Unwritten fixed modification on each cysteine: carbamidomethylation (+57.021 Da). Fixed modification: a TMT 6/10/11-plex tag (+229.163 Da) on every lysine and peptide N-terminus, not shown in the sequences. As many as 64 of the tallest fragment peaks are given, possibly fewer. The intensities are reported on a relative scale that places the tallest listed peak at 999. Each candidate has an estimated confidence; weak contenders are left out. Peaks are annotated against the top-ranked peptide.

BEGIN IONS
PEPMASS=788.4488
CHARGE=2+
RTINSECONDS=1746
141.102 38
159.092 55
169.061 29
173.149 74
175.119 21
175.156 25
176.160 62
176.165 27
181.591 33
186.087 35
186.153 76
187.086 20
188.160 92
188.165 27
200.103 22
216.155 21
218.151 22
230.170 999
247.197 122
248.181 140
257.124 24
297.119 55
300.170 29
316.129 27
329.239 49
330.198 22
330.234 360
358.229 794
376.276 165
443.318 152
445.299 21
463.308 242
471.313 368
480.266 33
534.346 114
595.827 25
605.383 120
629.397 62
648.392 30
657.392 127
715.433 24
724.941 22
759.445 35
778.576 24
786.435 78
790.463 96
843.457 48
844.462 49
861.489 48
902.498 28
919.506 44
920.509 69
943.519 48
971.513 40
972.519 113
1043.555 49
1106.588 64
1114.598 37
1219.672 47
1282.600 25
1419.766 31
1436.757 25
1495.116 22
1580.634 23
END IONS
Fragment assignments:
y1 +K: 376.276
y2 +S: 463.308
y3 +A: 534.346
y4 +A: 605.383
y6 +GQ: 790.463
y7 +E: 919.506
b1 +Q: 358.229
b2 +L: 471.313
b3 +W: 657.392
b4 +E: 786.435
b5 +G: 843.457
b6 +Q: 971.513
y2-H2O: 445.299
y5-H2O: 715.433
a1: 330.234
a2: 443.318
a3: 629.397
a6: 943.519
GQ internal: 186.087
QA internal: 200.103
GQA internal: 257.124
LW internal: 300.170
WE internal: 316.129
immonium W: 159.092
cleaved tag: 230.170
b5+i: 844.462
Proposed peptides:
  QLWEGQAASK (prob. 0.99)
Chemical formula: C65[13C]8H116N16[15N]2O20
Error: +0.5 ppm
Matched intensity: 71%
Bonds covered: 9 of 9
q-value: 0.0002
Protein: Spectrin repeat containing nuclear envelope protein 1 (Syne1, A0ABK0LEP2)
Species: Rattus norvegicus
Measured neutral mass: 1574.883 Da

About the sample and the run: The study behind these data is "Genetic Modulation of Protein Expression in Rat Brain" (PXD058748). organism=Rattus norvegicus. The sample: material: whole brain. Peptides were produced with trypsin as the protease. Setup: Orbitrap Fusion, HCD.